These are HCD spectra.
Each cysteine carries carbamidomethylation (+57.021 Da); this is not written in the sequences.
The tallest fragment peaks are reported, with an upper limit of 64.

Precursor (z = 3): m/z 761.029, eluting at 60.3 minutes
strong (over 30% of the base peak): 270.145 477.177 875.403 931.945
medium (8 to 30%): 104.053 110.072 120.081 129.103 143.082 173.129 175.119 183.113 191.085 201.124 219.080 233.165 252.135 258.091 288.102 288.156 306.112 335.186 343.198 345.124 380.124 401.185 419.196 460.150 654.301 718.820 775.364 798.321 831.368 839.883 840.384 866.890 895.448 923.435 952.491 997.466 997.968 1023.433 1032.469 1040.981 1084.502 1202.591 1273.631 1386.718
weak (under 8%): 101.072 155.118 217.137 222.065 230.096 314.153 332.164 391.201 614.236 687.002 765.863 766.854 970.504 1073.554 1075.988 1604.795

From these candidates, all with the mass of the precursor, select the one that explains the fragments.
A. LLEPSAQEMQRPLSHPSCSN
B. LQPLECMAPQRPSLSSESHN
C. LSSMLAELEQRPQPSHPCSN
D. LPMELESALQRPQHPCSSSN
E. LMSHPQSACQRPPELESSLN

Answer: C (LSSMLAELEQRPQPSHPCSN).

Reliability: 0.99
Labelled peaks: Q immonium (101.072); M immonium (104.053); H immonium (110.072); a2 (173.129); b2-H2O (183.113); int SM-CO (191.085); b2 (201.124); int SM (219.080); int PC-CO (230.096); int PC (258.091); b3-H2O (270.145); int SSM-H2O (288.102); b3 (288.156); int SSM (306.112); int SML-H2O (314.153); int SML (332.164); int PCS (345.124); y3 (380.124); a4 (391.201); b4-H2O (401.185); b4 (419.196); y4-NH3 (460.150); y4 (477.177); y5 (614.236); y11(2+) (654.301); y12(2+) (718.820); y13-NH3(2+) (766.854); y13(2+) (775.364); y7 (798.321); y14-NH3(2+) (831.368); y14(2+) (839.883); y14(2+) M+1 (840.384); y15-NH3(2+) (866.890); y15(2+) (875.403); y16-NH3(2+) (923.435); y16(2+) (931.945); y17(2+) (997.466); y17(2+) M+1 (997.968); y9 (1023.433); y18-NH3(2+) (1032.469); y18(2+) (1040.981); y19-NH3(2+) (1075.988); y19(2+) (1084.502)